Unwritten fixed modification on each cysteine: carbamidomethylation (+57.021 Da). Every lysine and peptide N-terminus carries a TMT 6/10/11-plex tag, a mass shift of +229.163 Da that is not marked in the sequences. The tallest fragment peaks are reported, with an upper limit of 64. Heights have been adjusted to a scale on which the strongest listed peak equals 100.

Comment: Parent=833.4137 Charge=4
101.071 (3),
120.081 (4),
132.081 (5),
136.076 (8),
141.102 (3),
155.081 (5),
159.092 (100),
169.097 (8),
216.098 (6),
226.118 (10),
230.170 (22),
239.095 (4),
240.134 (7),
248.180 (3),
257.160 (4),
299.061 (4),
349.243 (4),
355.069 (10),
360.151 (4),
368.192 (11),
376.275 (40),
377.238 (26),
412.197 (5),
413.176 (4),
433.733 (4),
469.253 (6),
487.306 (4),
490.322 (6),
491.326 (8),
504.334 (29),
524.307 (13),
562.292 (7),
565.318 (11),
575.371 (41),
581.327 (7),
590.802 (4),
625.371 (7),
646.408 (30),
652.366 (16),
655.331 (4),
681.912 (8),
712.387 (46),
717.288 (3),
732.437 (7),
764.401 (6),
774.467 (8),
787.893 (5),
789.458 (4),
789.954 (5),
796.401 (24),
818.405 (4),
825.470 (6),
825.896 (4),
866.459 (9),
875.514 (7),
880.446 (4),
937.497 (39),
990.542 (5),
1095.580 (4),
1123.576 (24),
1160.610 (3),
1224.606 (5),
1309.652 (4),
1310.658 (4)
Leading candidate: YTAFPGAWWSGNTAPAAQSM(+15.99)DTQAAQK
Confidence in the match: 99%
Precursor error: +2.3 ppm
Explained intensity: 74%
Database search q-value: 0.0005
Species: Oceanidesulfovibrio marinus
Stretches of unproven order: Y1-A3, P5-G6, S10-A14, P15-Q18, S19-M20
Ion assignments: imm. W 159.092, b4 712.387, y3 575.371, y1 376.275, b7 937.497, y4 646.408, y2 504.334, b8 1123.576, y13^2 796.401, tag ion 230.170, b3 565.318, int. PAAQ 368.192, int. PGA 226.118, b6 866.459, y5 774.467, imm. Y 136.076, int. AP 169.097, int. APA 240.134, y6 875.514, int. NT 216.098, y13-CH4SO^2 764.401, y7 990.542, int. PG 155.081, y9 1224.606, int. PGAW 412.197, y13-NH3^2 787.893, y2-NH3 487.306, b9 iso1 1310.658, int. SGNT 360.151, b9 1309.652, imm. F 120.081, a8 1095.580, int. AP-CO 141.102, y9-CH4SO 1160.610, imm. Q 101.071

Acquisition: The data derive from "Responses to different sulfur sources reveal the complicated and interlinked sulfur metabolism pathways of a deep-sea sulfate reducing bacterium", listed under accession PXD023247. The sample derives from Oceanidesulfovibrio marinus. Cells lysed by sonication in 8 M urea; reduced, alkylated, trypsin digested; TMT labelled, pooled; high-pH reverse-phase fractionation; nanoLC-MS/MS on Q Exactive Plus, NSI positive mode, data-dependent acquisition. The digesting enzyme was trypsin. Spectra were acquired by HCD fragmentation; the instrument was Q Exactive Plus.